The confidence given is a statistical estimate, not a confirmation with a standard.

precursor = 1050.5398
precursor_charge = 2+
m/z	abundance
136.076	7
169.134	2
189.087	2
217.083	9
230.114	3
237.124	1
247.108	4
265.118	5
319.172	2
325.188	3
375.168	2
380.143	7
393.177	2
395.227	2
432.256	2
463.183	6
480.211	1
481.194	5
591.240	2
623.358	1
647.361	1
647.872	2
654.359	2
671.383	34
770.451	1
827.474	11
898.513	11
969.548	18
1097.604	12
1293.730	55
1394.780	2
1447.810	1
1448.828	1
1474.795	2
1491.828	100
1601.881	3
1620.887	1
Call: SEYTQPTPVQAAGVPAALSGR (near certain, 99%)
Chemical formula: C91H146N26O31
Calculated monoisotopic mass: 2099.0647 Da
Intensity explained: 97%
Backbone bonds with an ion: 14 of 20
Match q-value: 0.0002
Measured neutral mass: 2099.065 Da
Order not shown by the fragments: S1-E2, P8-V9, P15-A17, S19-R21
Peak identities: y_3 = 319.172, y_4 = 432.256, y_7 = 671.383, y_8 = 770.451, y_9 = 827.474, y_10 = 898.513, y_11 = 969.548, y_12 = 1097.604, y_14 = 1293.730, y_14++ = 647.361, y_15 = 1394.780, y_16 = 1491.828, b_2 = 217.083, b_3 = 380.143, b_4 = 481.194, y_7-NH3 = 654.359, y_16-NH3 = 1474.795, y_17-H2O = 1601.881, b_4-H2O = 463.183, b_5-H2O = 591.240, a_2 = 189.087, internal-TQ = 230.114, internal-YT-CO = 237.124, internal-YT-H2O = 247.108, internal-YT = 265.118, internal-PVQ = 325.188, internal-YTQ-H2O = 375.168, internal-YTQ = 393.177, internal-PTPV = 395.227, immonium Y = 136.076

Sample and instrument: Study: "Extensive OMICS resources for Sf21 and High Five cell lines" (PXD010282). The study's record names Spodoptera frugiperda and Trichoplusia ni. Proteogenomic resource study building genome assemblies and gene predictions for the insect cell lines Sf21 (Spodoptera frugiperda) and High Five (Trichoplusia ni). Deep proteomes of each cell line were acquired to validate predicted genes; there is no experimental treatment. Recorded for this sample: strain: High Five; material: cells; extract: tryptic peptides, high pH reversed-phase prefractionated; method: MaxQuant Andromeda peak list, HCD FTMS. The digest was prepared with trypsin. Fragment m/z values are singly charged equivalents where a charge could be assigned, and as recorded otherwise.